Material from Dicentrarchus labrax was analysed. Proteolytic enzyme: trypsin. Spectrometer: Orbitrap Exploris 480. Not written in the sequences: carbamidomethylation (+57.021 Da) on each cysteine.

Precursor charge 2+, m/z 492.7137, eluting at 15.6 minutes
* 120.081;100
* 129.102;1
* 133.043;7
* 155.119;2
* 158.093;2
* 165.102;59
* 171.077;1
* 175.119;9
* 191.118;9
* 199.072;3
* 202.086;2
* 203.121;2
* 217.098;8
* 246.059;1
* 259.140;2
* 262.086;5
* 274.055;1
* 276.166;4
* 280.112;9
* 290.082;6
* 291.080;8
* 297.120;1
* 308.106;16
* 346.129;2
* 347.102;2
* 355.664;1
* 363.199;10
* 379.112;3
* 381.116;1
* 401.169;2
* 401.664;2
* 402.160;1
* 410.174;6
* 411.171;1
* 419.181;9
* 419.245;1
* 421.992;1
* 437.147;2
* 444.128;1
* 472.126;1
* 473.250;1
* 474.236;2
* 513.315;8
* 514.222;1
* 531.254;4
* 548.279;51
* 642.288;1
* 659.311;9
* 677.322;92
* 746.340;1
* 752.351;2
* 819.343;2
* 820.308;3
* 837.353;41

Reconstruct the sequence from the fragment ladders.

Precursor m/z = 492.7137, charge = 2+, neutral mass = 983.413 Da.

y-ion series, C-terminus onward, starting at 19.018 (water plus a proton):
y1 175.119: +156.101 = R
y2 276.166: +101.047 = T
y3 363.199: +87.033 = S
y5 548.279: +185.080 = perhaps A + N, or G + Q (order unknown)
y6 677.322: +129.043 = E
y7 837.353: +160.031 = C(+57.02)
Remainder from the last y ion to MH+: 147.07 = F

Start at 1.007 (a proton) and follow the b series from the N-terminus:
b2 308.106: +307.099 = perhaps C(+57.02) + F (order unknown)
b3 437.147: +129.041 = E

Sequence with mass gaps: FCE(185.080 Da)STR.

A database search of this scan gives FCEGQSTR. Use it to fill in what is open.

185.080 = GQ (calculated 185.080)
Peptide mass: 983.413 Da (calculated).

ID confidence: near certain
Annotated peaks:
175.119  y1
276.166  y2
363.199  y3
548.279  y5
677.322  y6
837.353  y7
419.181  y7 2+
308.106  b2
437.147  b3
158.093  y1-NH3
259.140  y2-NH3
473.250  y4-H2O
474.236  y4-NH3
531.254  y5-NH3
659.311  y6-H2O
819.343  y7-H2O
410.174  y7-H2O 2+
280.112  a2
262.086  int(CE-CO)
290.082  int(CE)
347.102  int(CEG)
402.160  int(EGQS)
120.081  imm F
133.043  imm C(cam)